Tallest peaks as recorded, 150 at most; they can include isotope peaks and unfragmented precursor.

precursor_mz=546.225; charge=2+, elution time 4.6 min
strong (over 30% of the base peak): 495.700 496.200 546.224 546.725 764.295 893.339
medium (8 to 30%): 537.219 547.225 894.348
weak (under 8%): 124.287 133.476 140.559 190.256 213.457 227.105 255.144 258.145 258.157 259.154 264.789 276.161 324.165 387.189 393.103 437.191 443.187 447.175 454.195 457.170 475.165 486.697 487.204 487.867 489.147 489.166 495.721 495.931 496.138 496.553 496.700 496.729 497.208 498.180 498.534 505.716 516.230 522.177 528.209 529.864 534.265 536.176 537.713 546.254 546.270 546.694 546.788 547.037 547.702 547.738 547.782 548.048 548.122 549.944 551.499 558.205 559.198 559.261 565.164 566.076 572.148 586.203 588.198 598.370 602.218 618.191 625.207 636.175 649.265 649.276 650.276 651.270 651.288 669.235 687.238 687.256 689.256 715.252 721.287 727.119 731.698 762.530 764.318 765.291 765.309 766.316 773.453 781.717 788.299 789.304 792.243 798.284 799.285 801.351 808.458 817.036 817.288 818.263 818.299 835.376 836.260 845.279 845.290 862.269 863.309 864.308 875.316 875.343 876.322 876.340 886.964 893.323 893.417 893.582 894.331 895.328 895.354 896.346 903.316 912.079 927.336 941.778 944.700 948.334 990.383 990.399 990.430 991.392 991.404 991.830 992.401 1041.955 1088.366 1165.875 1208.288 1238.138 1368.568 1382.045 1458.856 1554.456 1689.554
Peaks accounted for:
ion	m/z
y2	276.16
y5	649.27
y6	764.30
y7	893.34
y7++	447.18
y8	990.38
y8++	495.70
b5	558.21
b6	687.24
y2-H2O	258.15
y3-H2O	387.19
y4-H2O	516.23
y7-H2O	875.32
y7-NH3	876.32
y8-H2O++	486.70
b6-H2O	669.24
b7-H2O	798.28
b8-H2O	927.34
parent-H2O++	537.22
parent-NH3++	537.71
parent++	546.22
internal EDDE	489.15
internal PEDDE	586.20
y8 isotope	991.39
y8 2nd isotope	992.40
Top candidate: TPEDDEEEK - very strong
Modifications: none; Elemental formula: C43H66N10O23; Source protein: Mitochondrial inner membrane m-AAA protease component paraplegin (Spg7, Q3ULF4); Taxon: Mus musculus; Order taken from the database: E8-K9

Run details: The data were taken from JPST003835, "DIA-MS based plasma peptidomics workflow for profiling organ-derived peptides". The sample derives from Mus musculus. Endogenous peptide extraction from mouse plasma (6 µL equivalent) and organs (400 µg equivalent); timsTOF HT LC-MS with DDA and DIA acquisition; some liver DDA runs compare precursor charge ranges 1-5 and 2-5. Recorded for this sample: material: liver; extract: endogenous peptide extract. Proteolytic digestion was not part of the sample preparation. The measurements were made on timsTOF HT.